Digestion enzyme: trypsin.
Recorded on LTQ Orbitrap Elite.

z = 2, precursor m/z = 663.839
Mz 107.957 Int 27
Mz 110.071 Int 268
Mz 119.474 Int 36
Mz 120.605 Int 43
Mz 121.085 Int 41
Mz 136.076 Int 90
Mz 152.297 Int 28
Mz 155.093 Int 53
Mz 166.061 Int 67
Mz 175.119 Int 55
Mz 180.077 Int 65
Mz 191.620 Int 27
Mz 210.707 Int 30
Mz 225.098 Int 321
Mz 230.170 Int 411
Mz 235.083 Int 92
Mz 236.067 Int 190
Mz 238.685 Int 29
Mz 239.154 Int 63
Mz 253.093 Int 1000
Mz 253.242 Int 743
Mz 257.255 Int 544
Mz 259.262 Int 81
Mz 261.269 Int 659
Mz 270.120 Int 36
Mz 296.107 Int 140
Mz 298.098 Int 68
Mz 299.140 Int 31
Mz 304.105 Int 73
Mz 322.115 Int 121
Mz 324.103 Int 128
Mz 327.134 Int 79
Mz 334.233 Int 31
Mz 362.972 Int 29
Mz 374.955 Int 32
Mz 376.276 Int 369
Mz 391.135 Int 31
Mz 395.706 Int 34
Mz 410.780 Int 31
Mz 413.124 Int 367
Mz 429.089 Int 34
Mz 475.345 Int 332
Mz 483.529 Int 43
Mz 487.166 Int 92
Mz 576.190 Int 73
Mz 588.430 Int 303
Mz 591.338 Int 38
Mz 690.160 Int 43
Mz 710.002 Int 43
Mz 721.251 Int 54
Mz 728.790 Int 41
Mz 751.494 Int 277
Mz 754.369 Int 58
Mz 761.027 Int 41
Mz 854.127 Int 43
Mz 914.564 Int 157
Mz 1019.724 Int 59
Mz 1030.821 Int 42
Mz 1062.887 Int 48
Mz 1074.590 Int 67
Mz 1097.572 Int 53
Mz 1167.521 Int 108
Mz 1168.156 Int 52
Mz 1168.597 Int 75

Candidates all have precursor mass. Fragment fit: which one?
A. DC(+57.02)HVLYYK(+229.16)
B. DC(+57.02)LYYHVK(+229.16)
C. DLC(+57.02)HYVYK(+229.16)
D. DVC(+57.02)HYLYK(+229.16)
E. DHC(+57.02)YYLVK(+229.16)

E.

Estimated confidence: 99%
Fragment assignments:
ion	m/z
imm(H)	110.07
imm(Y)	136.08
a2	225.10
cleaved tag	230.17
b2-H2O	235.08
b2	253.09
internal C(+57.02)Y-CO	296.11
internal HC(+57.02)	298.10
internal YY-CO	299.14
internal C(+57.02)Y	324.10
internal YY	327.13
y1	376.28
b3	413.12
y2	475.35
internal C(+57.02)YY	487.17
b4	576.19
y3	588.43
b5-H2O	721.25
y4	751.49
y5	914.56
y6	1074.59